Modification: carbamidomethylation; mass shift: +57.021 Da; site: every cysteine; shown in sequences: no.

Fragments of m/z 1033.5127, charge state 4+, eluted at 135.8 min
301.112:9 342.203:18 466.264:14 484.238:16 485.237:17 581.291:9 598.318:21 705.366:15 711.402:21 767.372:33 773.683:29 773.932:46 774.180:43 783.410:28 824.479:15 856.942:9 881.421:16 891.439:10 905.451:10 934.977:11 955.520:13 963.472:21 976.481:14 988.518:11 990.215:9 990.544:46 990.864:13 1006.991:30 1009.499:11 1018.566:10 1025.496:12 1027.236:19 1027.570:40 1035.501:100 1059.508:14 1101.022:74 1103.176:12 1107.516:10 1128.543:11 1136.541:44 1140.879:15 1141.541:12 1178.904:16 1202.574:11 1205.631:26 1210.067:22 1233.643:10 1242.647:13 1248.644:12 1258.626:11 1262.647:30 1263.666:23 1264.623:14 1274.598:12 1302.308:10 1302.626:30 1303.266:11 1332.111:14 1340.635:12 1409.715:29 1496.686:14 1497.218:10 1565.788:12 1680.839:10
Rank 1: LLDQGALLMGKTNLDEFAMGSGSTDGVFGPVKNPWSYSK (prob. 0.99)
Modified residues: none
Chemical formula: C184H284N46O58S2
Share of listed intensity explained: 57%
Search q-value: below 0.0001
Precursor neutral mass: 4130.022 Da
Order not fixed by the main ion series: Q4-A6, G10-L14, G26-V27, P30-V31, P34-W35, S36-K39
Matched peaks: 301.112 = int DQG | 342.203 = b3 | 484.238 = y4 | 581.291 = b6-NH3 | 598.318 = b6 | 705.366 = y12^2+ | 711.402 = b7 | 767.372 = y6 | 783.410 = y14^2+ | 824.479 = b8 | 856.942 = b16^2+ | 881.421 = y7 | 891.439 = y16^2+ | 934.977 = y17^2+ | 955.520 = b9 | 963.472 = y18^2+ | 1006.991 = y19^2+ | 1009.499 = y8 | 1035.501 = y20^2+ | 1059.508 = y30^3+ | 1101.022 = y21^2+ | 1103.176 = y31^3+ | 1136.541 = y22^2+ | 1140.879 = y32^3+ | 1205.631 = y10 | 1210.067 = y23^2+ | 1262.647 = y11 | 1274.598 = y24^2+ | 1302.308 = y37^3+ | 1332.111 = y25^2+ | 1409.715 = y12 | 1565.788 = y14 | 1680.839 = y15

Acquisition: Species in the dataset: Homo sapiens and Mus musculus. The digesting enzyme was trypsin. Mass spectrometer: Q Exactive.